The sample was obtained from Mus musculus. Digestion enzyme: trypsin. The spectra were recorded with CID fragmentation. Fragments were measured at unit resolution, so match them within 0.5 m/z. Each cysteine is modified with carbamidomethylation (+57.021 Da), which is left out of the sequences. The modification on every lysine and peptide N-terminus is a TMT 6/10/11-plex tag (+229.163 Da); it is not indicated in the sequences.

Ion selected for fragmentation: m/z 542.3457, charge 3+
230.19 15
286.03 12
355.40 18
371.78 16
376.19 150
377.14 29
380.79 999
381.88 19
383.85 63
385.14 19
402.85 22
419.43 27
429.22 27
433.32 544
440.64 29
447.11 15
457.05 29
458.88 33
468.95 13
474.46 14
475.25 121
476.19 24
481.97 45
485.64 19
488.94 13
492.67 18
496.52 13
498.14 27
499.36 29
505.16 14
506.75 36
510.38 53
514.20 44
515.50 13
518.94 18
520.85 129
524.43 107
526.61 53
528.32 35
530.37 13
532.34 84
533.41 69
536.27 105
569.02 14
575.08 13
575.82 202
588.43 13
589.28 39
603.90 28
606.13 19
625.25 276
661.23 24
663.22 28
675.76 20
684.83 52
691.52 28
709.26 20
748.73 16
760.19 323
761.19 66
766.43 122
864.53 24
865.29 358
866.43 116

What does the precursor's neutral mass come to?
1624.015 Da. Working: subtract the proton mass 1.00728 from the m/z, then multiply by 3.

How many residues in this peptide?
It has 12 residues.

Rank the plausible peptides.
PGLLVGVPGMVK - almost certain, 99%

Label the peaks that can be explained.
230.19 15 ?
286.03 12 ?
355.40 18 ?
371.78 16 ?
376.19 150 y1
377.14 29 y1 M+1
380.79 999 y5^2
381.88 19 ?
383.85 63 ?
385.14 19 ?
402.85 22 ?
419.43 27 ?
429.22 27 ?
433.32 544 b7^2
440.64 29 ?
447.11 15 ?
457.05 29 ?
458.88 33 y7^2
468.95 13 ?
474.46 14 ?
475.25 121 y2
476.19 24 y2 M+1
481.97 45 ?
485.64 19 ?
488.94 13 ?
492.67 18 ?
496.52 13 ?
498.14 27 ?
499.36 29 ?
505.16 14 ?
506.75 36 ?
510.38 53 b9^2
514.20 44 ?
515.50 13 ?
518.94 18 ?
520.85 129 ?
524.43 107 ?
526.61 53 ?
528.32 35 ?
530.37 13 ?
532.34 84 ?
533.41 69 ?
536.27 105 precursor-H2O^3
569.02 14 ?
575.08 13 ?
575.82 202 b10^2
588.43 13 ?
589.28 39 y3-NH3
603.90 28 ?
606.13 19 ?
625.25 276 b11^2
661.23 24 ?
663.22 28 y4
675.76 20 ?
684.83 52 ?
691.52 28 ?
709.26 20 b5
748.73 16 ?
760.19 323 y5
761.19 66 y5 M+1
766.43 122 b6
864.53 24 ?
865.29 358 b7
866.43 116 b7 M+1